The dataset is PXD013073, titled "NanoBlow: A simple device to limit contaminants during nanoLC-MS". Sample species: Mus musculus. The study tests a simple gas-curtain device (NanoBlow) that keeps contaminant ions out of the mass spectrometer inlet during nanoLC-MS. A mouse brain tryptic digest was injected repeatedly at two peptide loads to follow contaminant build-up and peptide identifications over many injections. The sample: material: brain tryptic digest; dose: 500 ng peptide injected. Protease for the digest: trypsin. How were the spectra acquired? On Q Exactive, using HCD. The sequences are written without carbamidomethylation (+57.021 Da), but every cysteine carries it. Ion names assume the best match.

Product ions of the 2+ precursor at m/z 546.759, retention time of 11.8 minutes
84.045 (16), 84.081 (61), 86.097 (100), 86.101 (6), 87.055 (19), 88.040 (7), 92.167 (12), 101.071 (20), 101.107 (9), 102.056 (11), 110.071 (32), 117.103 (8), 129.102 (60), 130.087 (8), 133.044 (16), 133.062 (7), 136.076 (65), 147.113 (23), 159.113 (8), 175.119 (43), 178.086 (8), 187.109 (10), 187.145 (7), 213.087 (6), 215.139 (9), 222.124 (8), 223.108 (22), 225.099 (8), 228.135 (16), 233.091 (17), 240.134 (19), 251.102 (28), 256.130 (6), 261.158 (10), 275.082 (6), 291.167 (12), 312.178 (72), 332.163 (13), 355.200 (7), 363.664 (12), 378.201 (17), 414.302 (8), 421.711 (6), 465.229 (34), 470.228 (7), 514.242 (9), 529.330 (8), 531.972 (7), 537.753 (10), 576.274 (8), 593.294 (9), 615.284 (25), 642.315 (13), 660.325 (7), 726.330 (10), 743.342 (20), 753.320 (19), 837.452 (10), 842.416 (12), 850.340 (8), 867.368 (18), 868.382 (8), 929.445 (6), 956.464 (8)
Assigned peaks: imm Q-NH3 = 84.045; imm D = 88.040; imm Q = 101.071; imm H = 110.071; imm Y = 136.076; y1 = 175.119; a2 = 223.108; b2-H2O = 233.091; b2 = 251.102; y2 = 312.178; b3-H2O = 332.163; y6-NH3++ = 363.664; y7++ = 421.711; y8++ = 465.229; y4 = 514.242; precursor-H2O++ = 537.753; y5 = 615.284; y6 = 743.342; y7 = 842.416; y8 = 929.445
Putative peptide: YSVQTSDHR
Probability: 0.99
Mods: none; Formula: C45H69N15O17; Theoretical neutral mass: 1091.4996 Da; Explained intensity: 42%; Protein: Fascin (Fscn1, Q61553); Neutral mass: 1091.503 Da